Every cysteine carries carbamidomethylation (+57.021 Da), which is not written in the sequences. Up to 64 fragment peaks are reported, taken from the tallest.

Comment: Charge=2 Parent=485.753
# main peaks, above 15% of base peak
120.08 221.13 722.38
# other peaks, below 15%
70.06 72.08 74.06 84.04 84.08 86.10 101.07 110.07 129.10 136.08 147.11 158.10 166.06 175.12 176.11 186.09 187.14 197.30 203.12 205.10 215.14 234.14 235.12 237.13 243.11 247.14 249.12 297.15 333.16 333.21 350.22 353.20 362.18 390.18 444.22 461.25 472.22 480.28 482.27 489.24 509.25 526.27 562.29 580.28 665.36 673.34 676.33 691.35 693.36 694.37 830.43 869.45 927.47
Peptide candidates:
* TFGGQFVSK	99%
Modifications: none
Calculated monoisotopic mass: 969.4920 Da
Explained intensity: 74%
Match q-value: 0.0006
Protein match: ATP citrate synthase (acl1, A0A8S8ZNB4)
Species: Sordaria macrospora
Order not fixed by the main ion series: G4-Q5
What each peak is:
72.08 → immonium V
74.06 → a1
84.04 → immonium Q-NH3
84.08 → immonium K-NH3
101.07 → immonium Q
120.08 → immonium F
129.10 → y1-H2O
147.11 → y1
186.09 → GQ internal
205.10 → FG internal
221.13 → a2
234.14 → y2
243.11 → GGQ internal
247.14 → FV internal
249.12 → b2
333.16 → GQF internal
333.21 → y3
390.18 → FGGQ internal
480.28 → y4
665.36 → y6
722.38 → y7
869.45 → y8

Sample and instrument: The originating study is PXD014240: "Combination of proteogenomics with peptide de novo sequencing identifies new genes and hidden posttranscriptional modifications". Sample: Sordaria macrospora. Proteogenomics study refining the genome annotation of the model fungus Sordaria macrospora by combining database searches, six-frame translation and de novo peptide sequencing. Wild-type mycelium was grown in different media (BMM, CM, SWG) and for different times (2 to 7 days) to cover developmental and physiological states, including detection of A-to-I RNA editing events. Conditions of this sample: strain: R19027 (wild type); genotype: wild type; genome: PRJNA391581; material: mycelium; time: 7 days; medium: BMM liquid medium; method: trypsin digestion, pH 8. enzyme=trypsin.